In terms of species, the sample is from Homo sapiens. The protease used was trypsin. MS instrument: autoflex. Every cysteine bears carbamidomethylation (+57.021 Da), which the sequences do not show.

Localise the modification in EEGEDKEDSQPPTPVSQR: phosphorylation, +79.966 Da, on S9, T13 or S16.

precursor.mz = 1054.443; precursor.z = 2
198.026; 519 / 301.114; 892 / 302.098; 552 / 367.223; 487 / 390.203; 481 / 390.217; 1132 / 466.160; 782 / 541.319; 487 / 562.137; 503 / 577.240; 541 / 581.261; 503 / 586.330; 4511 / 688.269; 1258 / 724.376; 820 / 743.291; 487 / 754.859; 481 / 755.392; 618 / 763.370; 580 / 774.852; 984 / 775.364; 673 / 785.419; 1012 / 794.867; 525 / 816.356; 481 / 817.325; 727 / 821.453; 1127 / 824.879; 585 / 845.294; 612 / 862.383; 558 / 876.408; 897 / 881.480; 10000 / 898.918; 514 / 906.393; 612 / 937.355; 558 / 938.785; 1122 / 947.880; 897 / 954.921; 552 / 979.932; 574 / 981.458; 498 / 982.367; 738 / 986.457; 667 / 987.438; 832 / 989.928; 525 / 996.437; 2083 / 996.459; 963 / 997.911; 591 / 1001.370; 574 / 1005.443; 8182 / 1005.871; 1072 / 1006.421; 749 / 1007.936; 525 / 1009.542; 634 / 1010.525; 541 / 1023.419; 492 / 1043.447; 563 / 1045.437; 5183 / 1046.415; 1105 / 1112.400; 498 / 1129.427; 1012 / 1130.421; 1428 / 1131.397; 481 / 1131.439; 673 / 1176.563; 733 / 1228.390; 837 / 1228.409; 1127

The fragment evidence, y8 at 881.480 and y9 at 1009.542, agrees with S9 but not with T13. Evidence: y5 at 586.330, y8 at 881.480 and y9 at 1009.542. Fits S9. Does not fit S16. The modified residue is S9: EEGEDKEDS(ph)QPPTPVSQR.

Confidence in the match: 0.99
Peak labels: 881.480 [y8] | 1005.443 [precursor-H3PO4^2] | 1045.437 [precursor-H2O^2] | 586.330 [y5] | 688.269 [b6] | 1129.427 [b10-H3PO4] | 774.852 [y13^2] | 876.408 [y16-H3PO4^2] | 1176.563 [y10] | 817.325 [b7] | 1009.542 [y9] | 1001.370 [b9-H3PO4] | 302.098 [internal GED] | 989.928 [y17^2] | 390.203 [y3]